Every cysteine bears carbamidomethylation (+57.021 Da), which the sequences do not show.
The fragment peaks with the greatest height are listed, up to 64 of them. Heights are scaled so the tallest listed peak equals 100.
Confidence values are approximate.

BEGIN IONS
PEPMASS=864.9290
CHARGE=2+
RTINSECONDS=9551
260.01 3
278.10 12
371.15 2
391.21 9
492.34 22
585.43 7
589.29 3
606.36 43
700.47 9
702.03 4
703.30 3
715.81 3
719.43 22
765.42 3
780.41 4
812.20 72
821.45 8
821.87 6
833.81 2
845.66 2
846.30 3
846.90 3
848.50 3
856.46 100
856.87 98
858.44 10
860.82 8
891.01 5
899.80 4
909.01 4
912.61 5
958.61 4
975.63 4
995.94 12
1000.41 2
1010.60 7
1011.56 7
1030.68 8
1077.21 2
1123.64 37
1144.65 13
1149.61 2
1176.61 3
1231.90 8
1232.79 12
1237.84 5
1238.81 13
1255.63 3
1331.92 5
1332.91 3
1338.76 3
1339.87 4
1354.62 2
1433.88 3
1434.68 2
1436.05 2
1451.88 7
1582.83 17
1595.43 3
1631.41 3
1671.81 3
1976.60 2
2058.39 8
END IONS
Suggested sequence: AVEVVSDYFLNTLMK - very high, 99%
PTMs: none
Error: -21.4 ppm
Bond coverage: 8 of 14
Protein match: Enoyl-CoA hydratase/isomerase (dnm_055580, A0A975GQ43)
Residues: 220-234
Neutral mass: 1727.843 Da
Order not shown by the fragments: A1-S6, Y8-F9
Ion assignments:
ion	m/z
y2+	278.10
y3+	391.21
y4+	492.34
b6+	585.43
y5-NH3+	589.29
y5+	606.36
b7+	700.47
y6+	719.43
y7-H2O+	848.50
precursor-NH3++	856.87
b9+	1010.60
y8-H2O+	1011.56
b10+	1123.64
y9+	1144.65
b11+	1237.84
b12+	1338.76
b13-H2O+	1433.88
b13-H2O+ isotope	1434.68
b13+	1451.88
b14+	1582.83

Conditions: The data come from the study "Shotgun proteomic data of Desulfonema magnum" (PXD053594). The sample material stems from Desulfonema magnum str. Montpellier. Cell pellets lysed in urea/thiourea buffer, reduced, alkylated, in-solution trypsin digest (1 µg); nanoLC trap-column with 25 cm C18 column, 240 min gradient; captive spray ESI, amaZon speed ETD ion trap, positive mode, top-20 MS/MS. Sample conditions: material: cells; medium: propionate; extract: whole-cell lysate, in-solution tryptic digest (shotgun). Proteolysis: trypsin. Acquired on Bruker Daltonics amaZon series. Fragments were measured at unit resolution, so match them within 0.5 m/z.